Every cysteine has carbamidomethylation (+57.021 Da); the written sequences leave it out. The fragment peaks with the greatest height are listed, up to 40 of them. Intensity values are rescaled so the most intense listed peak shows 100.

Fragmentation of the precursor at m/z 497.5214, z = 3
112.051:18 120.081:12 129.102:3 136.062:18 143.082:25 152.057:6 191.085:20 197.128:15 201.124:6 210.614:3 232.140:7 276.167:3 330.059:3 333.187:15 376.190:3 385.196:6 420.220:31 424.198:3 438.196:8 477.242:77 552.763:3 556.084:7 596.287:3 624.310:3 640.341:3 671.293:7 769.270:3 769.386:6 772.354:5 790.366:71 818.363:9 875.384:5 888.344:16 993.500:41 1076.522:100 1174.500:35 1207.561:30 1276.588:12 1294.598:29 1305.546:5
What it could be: {"S[Phospho]MSRTGS[Phospho]FGSTGR": "30%", "SMS[Phospho]RTGS[Phospho]FGSTGR": "25%", "S[Phospho]MS[Phospho]RTGSFGSTGR": "10%", "SMSRT[Phospho]GS[Phospho]FGSTGR": "5%"}
The peaks do not settle the modification site.
Measured neutral mass: 1489.542 Da
What each peak is (best match):
112.051 18 unknown
120.081 12 immonium F
129.102 3 unknown
136.062 18 unknown
143.082 25 unknown
152.057 6 unknown
191.085 20 unknown
197.128 15 unknown
201.124 6 unknown
210.614 3 y4++
232.140 7 y2
276.167 3 unknown
330.059 3 unknown
333.187 15 y3
376.190 3 unknown
385.196 6 unknown
420.220 31 y4
424.198 3 unknown
438.196 8 unknown
477.242 77 y5
552.763 3 unknown
556.084 7 unknown
596.287 3 unknown
624.310 3 y6
640.341 3 unknown
671.293 7 unknown
769.270 3 b7-H3PO4
769.386 6 unknown
772.354 5 unknown
790.366 71 unknown
818.363 9 unknown
875.384 5 unknown
888.344 16 unknown
993.500 41 unknown
1076.522 100 unknown
1174.500 35 y11-H2O
1207.561 30 unknown
1276.588 12 unknown
1294.598 29 unknown
1305.546 5 y12-H2O

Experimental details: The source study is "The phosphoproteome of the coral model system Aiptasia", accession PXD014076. The sample was sourced from Exaiptasia diaphana. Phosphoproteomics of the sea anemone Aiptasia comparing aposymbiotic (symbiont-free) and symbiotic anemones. Sample conditions: material: whole anemones; extract: TiO2 phosphopeptide enrichment after high pH fractionation. The digest was prepared with trypsin. Fragments with a clear isotope pattern were recalculated as singly charged ions.